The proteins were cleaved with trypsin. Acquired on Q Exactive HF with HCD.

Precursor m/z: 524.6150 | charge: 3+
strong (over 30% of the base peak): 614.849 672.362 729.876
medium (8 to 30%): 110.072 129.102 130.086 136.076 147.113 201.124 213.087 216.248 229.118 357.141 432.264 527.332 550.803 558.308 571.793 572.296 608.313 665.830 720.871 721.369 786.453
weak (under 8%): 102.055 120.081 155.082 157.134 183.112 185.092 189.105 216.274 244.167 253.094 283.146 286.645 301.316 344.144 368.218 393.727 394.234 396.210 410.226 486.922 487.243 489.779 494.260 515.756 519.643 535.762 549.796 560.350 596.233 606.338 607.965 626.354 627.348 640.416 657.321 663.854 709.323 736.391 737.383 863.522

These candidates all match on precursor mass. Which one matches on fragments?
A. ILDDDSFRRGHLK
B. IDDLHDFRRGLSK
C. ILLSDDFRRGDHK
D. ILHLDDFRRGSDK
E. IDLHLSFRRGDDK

It's B: IDDLHDFRRGLSK. b and y ion matches: 3 for A, 11 for B, 3 for C, 2 for D and 4 for E.

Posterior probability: 0.99
Fragment annotation:
110.072 imm H
120.081 imm F
129.102 y1-H2O
130.086 y1-NH3
147.113 y1
201.124 a2
229.118 b2
253.094 int(HD)
344.144 b3
432.264 y7(2+)
486.922 y12(3+)
489.779 y8(2+)
549.796 y9-NH3(2+)
558.308 y9(2+)
560.350 y5
606.338 y10-NH3(2+)
614.849 y10(2+)
663.854 y11-NH3(2+)
672.362 y11(2+)
720.871 y12-H2O(2+)
721.369 y12-NH3(2+)
729.876 y12(2+)
863.522 y7